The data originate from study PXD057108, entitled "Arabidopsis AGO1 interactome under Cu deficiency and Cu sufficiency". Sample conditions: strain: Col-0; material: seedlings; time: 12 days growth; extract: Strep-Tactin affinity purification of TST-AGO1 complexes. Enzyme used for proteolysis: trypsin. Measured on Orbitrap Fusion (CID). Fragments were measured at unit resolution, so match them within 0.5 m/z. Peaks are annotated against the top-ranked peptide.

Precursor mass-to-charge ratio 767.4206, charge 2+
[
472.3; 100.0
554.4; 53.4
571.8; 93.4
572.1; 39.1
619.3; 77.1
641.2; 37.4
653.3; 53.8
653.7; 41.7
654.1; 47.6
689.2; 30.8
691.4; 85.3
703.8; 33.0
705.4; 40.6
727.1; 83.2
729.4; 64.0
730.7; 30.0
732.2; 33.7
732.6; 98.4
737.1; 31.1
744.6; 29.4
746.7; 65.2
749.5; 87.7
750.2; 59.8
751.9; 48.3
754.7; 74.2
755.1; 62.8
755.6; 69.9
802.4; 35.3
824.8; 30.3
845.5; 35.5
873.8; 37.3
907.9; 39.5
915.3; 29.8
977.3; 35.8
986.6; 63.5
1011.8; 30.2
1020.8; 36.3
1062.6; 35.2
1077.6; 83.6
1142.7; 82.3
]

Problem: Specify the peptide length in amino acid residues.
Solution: The peptide is 13 residues long.

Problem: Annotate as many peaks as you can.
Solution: y(4) (472.3), y(5) (619.3), y(6) (732.6), y(7) (845.5), y(10) (1142.7), y(10)^2 (572.1), y(11)^2 (653.3), b(6) (689.2), b(7) (802.4), b(8) (915.3), b(9) (1062.6)

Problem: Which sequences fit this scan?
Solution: EVYPSLILFPAER, almost certain